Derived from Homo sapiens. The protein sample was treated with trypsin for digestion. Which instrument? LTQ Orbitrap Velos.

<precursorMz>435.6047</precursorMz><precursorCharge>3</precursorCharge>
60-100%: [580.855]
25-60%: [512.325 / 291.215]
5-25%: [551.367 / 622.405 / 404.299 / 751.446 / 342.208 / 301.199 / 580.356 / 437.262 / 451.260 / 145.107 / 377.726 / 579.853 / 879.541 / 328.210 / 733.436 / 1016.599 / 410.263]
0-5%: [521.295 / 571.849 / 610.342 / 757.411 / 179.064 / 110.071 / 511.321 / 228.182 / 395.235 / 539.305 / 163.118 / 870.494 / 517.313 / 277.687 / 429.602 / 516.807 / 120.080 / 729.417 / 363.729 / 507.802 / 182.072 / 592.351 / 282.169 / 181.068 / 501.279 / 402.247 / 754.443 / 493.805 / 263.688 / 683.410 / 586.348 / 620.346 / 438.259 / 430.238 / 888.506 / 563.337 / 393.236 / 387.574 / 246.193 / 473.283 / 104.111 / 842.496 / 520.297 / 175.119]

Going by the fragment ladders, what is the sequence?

Given a precursor m/z of 435.6047 and a charge of 3+, the neutral mass equals 1303.792 Da.

Beginning at water plus a proton (19.018), read the y ions from the C-terminus:
y1 291.215: +272.197 = K(+144.10)
y2 404.299: +113.084 = L/I
y3 551.367: +147.068 = F
y4 622.405: +71.038 = A
y5 751.446: +129.041 = E
Beyond the last y ion, up to the whole peptide (MH+): 553.35 = a gap that fits H + K(+144.10), after taking off the terminal +144.10 (order open)

b ladder as read from the N-terminus, with a proton (1.007) as the base:
b1 282.169: +281.162 = H with the terminal +144.10
b3 683.410: +401.241 = a gap that fits E + K(+144.10) (order open)
b4 754.443: +71.033 = A
Difference between MH+ less water and the last b ion: 532.35 = residues not identified by this step

From b 282.169, y 751.446 and the neutral mass: 272.19 = K(+144.10)

matched_peptide = [+144.1021]-HK[+144.1021]EAFLK[+144.1021]; calculated_mass = 1303.798 Da. Note that the steps do not separate L from I.

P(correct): 99%
What each peak is: 110.071 [immonium H], 120.080 [immonium F], 145.107 [intact tag], 277.687 [b2++], 282.169 [b1], 291.215 [y1], 342.208 [b3++], 377.726 [b4++], 402.247 [int. K[+144.1021]E], 404.299 [y2], 429.602 [prec-H2O+++], 451.260 [b5++], 473.283 [int. K[+144.1021]EA], 507.802 [b6++], 512.325 [y6++], 551.367 [y3], 620.346 [int. K[+144.1021]EAF], 622.405 [y4], 683.410 [b3], 733.436 [y5-H2O], 751.446 [y5], 754.443 [b4]